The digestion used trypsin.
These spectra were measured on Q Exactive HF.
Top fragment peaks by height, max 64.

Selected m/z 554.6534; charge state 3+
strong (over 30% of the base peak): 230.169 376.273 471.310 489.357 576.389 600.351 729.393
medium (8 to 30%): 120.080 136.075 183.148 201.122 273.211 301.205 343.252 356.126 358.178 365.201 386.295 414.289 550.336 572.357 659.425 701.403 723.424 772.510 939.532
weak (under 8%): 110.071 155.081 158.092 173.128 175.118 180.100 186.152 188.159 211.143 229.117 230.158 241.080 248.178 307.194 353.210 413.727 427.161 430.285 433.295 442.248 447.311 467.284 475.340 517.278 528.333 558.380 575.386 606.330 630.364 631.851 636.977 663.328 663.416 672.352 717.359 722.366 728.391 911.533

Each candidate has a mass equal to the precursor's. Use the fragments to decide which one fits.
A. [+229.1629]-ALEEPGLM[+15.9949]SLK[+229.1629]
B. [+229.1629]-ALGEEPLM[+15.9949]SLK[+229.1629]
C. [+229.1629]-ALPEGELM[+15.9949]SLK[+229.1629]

It is B, [+229.1629]-ALGEEPLM[+15.9949]SLK[+229.1629]. Per candidate, the matched b and y ions number 7 for A, 11 for B and 7 for C.

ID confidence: very strong, 99%
Peak annotations: 173.13 int. SL-CO; 183.15 int. PL-CO; 201.12 int. SL; 211.14 int. PL; 230.17 cleaved tag; 273.21 a1; 301.21 b1; 353.21 y4-H2O²⁺; 358.18 int. PLM[+15.9949]; 376.27 y1; 386.30 a2; 414.29 b2; 467.28 y6²⁺; 471.31 b3; 489.36 y2; 558.38 y3-H2O; 572.36 a4; 576.39 y3; 600.35 b4; 659.43 y4-CH4SO; 701.40 a5; 723.42 y4; 729.39 b5; 772.51 y5-CH4SO; 911.53 a7; 939.53 b7